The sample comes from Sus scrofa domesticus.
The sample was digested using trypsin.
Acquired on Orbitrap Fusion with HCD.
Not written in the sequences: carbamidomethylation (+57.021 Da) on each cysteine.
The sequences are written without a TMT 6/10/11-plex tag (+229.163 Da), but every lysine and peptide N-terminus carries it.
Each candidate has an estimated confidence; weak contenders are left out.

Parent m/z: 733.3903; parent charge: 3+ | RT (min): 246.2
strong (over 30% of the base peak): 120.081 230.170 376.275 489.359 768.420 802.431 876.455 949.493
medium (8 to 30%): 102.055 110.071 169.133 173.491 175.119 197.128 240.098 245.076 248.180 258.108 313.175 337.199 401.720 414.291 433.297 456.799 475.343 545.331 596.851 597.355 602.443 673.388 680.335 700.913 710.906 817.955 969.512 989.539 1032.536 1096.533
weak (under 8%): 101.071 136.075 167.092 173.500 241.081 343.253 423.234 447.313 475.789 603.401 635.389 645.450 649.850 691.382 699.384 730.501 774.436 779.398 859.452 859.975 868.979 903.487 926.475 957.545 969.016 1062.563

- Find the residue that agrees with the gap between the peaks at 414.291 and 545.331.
  For a gap of 131.040, the match is methionine (M), with residue mass 131.040.

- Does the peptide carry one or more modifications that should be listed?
  Yes, it is modified: oxidation on M7.

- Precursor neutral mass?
  2197.149 Da. Working: subtract the proton mass 1.00728 from the m/z, then multiply by 3.

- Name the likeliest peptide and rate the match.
  LAMQEFM[+15.9949]ILPVGAETFR
Chance of being right: 99%

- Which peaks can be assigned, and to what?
  y8+ 876.455
b5+ 802.431
Imm-F 120.081
whole tag 230.170
b6+ 949.493
b3+ 545.331
b4+ 673.388
y6+ 680.335
b7+ 1096.533
y9+ 989.539
y1+ 175.119
b2+ 414.291
b7-CH4SO+ 1032.536
Imm-E 102.055
GAE internal 258.108
GAE-H2O internal 240.098
y7+ 779.398
b1+ 343.253
y3+ 423.234
Imm-Q 101.071
a5+ 774.436

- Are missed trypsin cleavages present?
  No, none.

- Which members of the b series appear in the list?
  b1, b2, b3, b4, b5, b6 and b7.